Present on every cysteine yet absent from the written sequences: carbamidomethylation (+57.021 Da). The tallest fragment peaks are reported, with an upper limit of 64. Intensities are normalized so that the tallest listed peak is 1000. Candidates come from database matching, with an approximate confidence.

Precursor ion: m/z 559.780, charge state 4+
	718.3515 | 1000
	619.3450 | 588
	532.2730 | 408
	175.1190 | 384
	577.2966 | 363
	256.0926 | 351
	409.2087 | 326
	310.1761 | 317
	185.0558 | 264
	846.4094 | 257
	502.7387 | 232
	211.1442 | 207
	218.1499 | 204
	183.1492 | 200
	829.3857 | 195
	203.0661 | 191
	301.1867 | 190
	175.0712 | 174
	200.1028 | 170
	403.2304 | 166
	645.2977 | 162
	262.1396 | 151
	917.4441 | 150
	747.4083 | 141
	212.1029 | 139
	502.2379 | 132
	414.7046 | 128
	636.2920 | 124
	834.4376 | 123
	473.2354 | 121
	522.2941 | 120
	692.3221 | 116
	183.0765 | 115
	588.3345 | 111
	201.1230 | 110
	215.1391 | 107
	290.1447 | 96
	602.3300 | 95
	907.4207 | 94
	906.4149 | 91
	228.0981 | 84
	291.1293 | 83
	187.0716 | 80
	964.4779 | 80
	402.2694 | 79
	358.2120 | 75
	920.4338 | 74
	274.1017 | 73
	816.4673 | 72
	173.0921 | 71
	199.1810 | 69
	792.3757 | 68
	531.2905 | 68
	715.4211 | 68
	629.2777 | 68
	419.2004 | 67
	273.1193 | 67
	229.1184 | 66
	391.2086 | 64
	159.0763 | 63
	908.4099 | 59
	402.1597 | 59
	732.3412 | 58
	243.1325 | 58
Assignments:
262.14  y2 +DK
409.21  y3 +F
522.29  y4 +L
619.35  y5 +P
310.18  y5(2+)
747.41  y7 +GA
834.44  y8 +S
531.29  y11(2+) +GGL
187.07  b2 +EG
732.34  b7
645.30  b13(2+)
419.20  b4-18
636.29  b13-18(2+)
159.08  a2
358.21  PLF internal
Interpretation: EGLHSAHKDEAGGLSGAPLFDK
Assignment confidence: 90%
Modified residues: none; Intensity explained: 24%; Cleavages seen: 10 of 21; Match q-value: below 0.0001; Taxon: Ruegeria pomeroyi; Neutral mass: 2235.091 Da

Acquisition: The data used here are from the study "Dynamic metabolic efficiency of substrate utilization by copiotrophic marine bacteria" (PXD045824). Species listed for the study: Alteromonas macleodii and Ruegeria pomeroyi DSS-3. Sample conditions: strain: DSS-3; material: cells; medium: glucose + acetate. The digesting enzyme was trypsin. For these measurements the instrument was Orbitrap Fusion.